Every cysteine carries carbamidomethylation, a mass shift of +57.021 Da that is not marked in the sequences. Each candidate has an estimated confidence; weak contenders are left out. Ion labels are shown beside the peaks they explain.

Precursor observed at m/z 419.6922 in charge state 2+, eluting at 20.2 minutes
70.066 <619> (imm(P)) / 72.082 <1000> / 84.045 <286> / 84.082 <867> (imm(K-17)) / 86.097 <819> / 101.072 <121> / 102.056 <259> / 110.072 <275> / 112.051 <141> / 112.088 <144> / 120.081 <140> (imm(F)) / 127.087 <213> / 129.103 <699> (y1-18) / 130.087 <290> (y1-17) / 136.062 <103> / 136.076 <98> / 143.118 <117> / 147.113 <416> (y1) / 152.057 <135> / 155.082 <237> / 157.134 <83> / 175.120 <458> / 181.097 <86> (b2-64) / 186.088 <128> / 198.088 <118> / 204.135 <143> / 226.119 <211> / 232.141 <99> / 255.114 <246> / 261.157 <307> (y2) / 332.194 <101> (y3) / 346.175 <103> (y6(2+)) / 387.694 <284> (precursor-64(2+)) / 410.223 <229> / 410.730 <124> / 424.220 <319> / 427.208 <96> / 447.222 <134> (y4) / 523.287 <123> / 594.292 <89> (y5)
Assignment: M[Oxidation]PFDANK
P(correct): 99%
Mods: oxidation on M1 | Elemental formula: C36H55N9O12S | Monoisotopic mass: 837.3691 Da | Intensity explained: 40% | Backbone bonds with an ion: 6 of 6 | Protein match: Beta-catenin-like protein 1 (CTNNBL1, Q8WYA6) | Protein's organism: Homo sapiens | Measured neutral mass: 837.370 Da | Residues whose order the peaks leave open: none

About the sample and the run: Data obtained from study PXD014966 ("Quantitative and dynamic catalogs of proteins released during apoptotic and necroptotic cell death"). In terms of species, the sample is from Homo sapiens. Sample conditions: time: 7 h; method: label-free. Proteins were subjected to digestion with trypsin. Precursors were fragmented using HCD.